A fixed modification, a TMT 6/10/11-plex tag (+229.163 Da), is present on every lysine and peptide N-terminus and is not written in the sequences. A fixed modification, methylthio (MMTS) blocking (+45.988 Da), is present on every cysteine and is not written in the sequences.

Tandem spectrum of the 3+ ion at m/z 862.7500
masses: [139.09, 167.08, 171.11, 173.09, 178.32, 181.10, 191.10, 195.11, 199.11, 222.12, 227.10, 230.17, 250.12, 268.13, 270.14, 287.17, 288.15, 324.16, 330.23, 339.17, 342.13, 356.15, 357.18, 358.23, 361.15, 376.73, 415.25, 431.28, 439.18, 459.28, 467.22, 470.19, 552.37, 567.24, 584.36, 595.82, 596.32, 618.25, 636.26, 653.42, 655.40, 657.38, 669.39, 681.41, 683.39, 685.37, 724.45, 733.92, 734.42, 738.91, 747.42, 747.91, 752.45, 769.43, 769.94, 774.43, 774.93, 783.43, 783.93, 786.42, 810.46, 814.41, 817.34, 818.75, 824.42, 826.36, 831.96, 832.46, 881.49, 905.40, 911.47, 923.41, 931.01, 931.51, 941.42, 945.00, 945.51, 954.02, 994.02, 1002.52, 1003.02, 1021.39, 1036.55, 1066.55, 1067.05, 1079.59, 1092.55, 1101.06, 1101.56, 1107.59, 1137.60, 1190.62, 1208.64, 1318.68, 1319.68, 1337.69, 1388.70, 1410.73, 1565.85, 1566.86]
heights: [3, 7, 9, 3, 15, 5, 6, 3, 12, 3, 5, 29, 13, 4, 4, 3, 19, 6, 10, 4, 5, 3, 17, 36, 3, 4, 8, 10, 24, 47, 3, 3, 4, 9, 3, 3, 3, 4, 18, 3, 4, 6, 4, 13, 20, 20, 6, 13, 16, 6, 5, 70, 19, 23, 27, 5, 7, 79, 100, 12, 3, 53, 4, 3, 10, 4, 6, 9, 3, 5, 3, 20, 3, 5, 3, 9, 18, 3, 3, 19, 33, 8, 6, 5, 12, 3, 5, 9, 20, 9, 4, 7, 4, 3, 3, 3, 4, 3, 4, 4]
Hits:
#1 QTPEEPPKEAPPEDQS[+79.9663]PTA (0.99)
Theoretical neutral mass: 2585.2304 Da
Precursor mass error: -0.9 ppm
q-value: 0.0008
Protein match: Myosin-binding protein C, fast-type (Mybpc2, Q5XKE0)
Protein positions: 25-43
Measured neutral mass: 2585.228 Da
Termini: one end was not made by the enzyme
Peak annotations: 171.11 int. TP-CO, 173.09 y2-H2O+, 181.10 int. TP-H2O, 191.10 y2+, 195.11 int. PP, 199.11 int. TP, 227.10 int. PE, 230.17 cleaved tag, 270.14 y3-H2O+, 288.15 y3+, 324.16 int. EPP, 330.23 a1+, 342.13 int. PED, 356.15 int. PEE, 357.18 y4-H3PO4+, 358.23 b1+, 431.28 a2+, 439.18 int. PPED, 459.28 b2+, 470.19 int. PEDQ, 552.37 int. PPK, 567.24 int. PPEDQ, 584.36 int. PKE, 655.40 int. PKEA, 657.38 a4+, 681.41 int. EPPK, 683.39 b8++, 685.37 b4+, 738.91 b9-H2O++, 747.91 b9++, 752.45 int. PPKEA, 774.43 b10-H2O++, 774.93 b10-H2O++ isotope, 783.43 b10++, 783.93 b10++ isotope, 786.42 a5+, 814.41 b5+, 826.36 y8-H3PO4+, 831.96 b11++, 832.46 b11++ isotope, 911.47 b6+, 923.41 y9-H3PO4+, 945.00 b13++, 945.51 b13++ isotope, 1002.52 b14++, 1003.02 b14++ isotope, 1021.39 y9+, 1066.55 b15++, 1101.06 b16-H3PO4++, 1101.56 b16-H3PO4++ isotope, 1565.85 b10+, 1566.86 b10+ isotope

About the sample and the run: Organism(s): Mus musculus. Conditions of this sample: strain: C57BL/6J; material: quadriceps muscle; extract: TiO2 phosphopeptide enrichment (acetyl-lysine flow-through); sex: female; mixed groups: young, aged, aged + Corylin, pooled reference. enzyme=trypsin. Data acquired on Orbitrap Fusion Lumos.